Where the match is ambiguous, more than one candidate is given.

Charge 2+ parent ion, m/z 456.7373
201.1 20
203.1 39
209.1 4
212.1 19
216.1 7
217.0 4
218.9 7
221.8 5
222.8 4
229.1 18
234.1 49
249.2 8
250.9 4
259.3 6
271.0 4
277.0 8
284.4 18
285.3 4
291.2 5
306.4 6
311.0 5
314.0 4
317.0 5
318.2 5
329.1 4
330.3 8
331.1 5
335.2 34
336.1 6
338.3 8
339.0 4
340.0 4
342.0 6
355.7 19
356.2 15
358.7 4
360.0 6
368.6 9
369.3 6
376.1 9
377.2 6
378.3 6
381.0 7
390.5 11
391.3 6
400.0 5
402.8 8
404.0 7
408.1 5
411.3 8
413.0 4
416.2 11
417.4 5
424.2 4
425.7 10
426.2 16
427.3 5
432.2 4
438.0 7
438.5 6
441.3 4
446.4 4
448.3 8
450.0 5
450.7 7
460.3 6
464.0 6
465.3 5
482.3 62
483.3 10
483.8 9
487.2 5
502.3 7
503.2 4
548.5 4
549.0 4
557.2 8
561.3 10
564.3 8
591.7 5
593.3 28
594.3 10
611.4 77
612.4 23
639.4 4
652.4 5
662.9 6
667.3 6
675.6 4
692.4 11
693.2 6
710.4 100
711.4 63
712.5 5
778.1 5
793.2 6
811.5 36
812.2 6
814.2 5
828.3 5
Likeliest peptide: TTVEFTSK (99%)
Modifications: none | Elemental formula: C40H65N9O15 | Error: +0.0 ppm | Matched intensity: 44% | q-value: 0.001
Marked peaks: 710.4 y6; 611.4 y5; 482.3 y4; 234.1 y2; 203.1 b2; 811.5 y7; 335.2 y3; 593.3 y5-H2O; 612.4 y5 isotope; 355.7 y6^2; 692.4 y6-H2O; 483.3 y4 isotope; 216.1 y2-H2O; 318.2 y3-NH3

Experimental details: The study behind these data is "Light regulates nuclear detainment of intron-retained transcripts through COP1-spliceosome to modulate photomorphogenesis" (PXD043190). The sample originates from Arabidopsis thaliana. The digest was prepared with trypsin. The fragmentation method was HCD, and the measurements were made on Orbitrap Fusion. Low-resolution MS/MS; allow 0.5 m/z on fragment masses.